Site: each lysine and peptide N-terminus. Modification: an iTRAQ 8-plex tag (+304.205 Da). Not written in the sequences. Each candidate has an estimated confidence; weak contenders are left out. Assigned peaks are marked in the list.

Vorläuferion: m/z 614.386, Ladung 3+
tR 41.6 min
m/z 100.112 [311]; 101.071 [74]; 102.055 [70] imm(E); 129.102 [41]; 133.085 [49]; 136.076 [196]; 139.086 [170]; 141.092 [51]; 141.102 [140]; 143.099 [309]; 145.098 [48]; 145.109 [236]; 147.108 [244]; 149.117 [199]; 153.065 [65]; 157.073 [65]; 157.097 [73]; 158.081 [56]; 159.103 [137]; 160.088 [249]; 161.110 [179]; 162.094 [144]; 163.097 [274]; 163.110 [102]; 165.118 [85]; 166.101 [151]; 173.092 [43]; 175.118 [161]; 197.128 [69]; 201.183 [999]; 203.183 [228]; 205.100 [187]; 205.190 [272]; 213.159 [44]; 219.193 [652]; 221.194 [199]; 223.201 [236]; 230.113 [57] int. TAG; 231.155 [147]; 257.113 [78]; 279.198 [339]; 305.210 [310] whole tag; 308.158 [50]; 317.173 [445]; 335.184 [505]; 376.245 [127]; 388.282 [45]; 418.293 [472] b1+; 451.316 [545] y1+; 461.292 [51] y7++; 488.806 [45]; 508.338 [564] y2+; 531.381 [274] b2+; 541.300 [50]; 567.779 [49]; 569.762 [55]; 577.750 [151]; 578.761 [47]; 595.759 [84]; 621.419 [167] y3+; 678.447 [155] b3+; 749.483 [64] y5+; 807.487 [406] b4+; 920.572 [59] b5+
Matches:
* ILFEITAGALGK: 99%
PTMs: only the fixed ones
Molecular formula: C72[13C]14H145N19[15N]2O22
Calculated mass: 1840.1283 Da
Explained intensity: 26%
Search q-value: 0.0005
Protein: Charged multivesicular body protein 3 (A0A3Q1GNA8)
Residues: 168-179
Neutral mass: 1840.136 Da

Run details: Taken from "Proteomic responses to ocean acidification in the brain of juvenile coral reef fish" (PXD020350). The sample is from Acanthochromis polyacanthus. Sample conditions: material: whole brain; time: juvenile, 5 weeks old; extract: protein, tryptic peptides, SCX fractionated; mixed channels: control and elevated CO2 (short-term, long-term, inter-generational) for sensitive and tolerant parental phenotypes. Enzyme used for proteolysis: trypsin. Run on Q Exactive HF.